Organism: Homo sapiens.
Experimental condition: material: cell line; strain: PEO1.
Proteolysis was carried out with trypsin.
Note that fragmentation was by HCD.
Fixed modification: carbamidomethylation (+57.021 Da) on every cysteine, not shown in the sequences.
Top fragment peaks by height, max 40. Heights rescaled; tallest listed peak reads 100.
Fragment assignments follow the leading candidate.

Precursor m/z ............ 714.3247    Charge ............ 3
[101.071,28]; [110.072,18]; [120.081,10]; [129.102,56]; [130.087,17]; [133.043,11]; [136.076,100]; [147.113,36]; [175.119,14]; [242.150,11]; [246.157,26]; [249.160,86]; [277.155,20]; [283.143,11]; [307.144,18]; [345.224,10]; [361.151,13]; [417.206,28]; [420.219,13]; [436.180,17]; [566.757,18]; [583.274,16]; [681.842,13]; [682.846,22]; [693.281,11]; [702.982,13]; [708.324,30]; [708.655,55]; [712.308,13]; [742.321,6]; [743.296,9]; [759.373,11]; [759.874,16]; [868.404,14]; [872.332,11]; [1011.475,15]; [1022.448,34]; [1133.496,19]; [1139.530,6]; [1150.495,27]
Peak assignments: 147.113 y1 +K | 583.274 y5 | 712.308 y6 +E | 1011.475 y9 +GNK | 1139.530 y10 +Q | 759.373 y13^2 +HQL | 868.404 y15^2 +SM | 129.102 y1-H2O | 130.087 y1-NH3 | 681.842 y12-H2O^2 | 743.296 b7-H2O | 872.332 b8-NH3 | 436.180 b8-H2O^2 | 101.071 a1 | 708.324 parent-H2O^3 | 708.655 parent-NH3^3 | 242.150 QL internal | 110.072 H immonium | 136.076 Y immonium | 759.874 y13^2 13C
Candidates: {"QGGYSMHQLQGNKEYGSEK": "90%"}
Formula: C90H137N27O32S; Theoretical neutral mass: 2139.9644 Da; Error: -5.6 ppm; Matched intensity: 55%; Bonds covered: 7 of 18; Protein's organism: Homo sapiens; Measured neutral mass: 2139.952 Da; Order not fixed by the main ion series: Q1-Y4, S5-M6, H7-L9, G11-K13, Y15-E18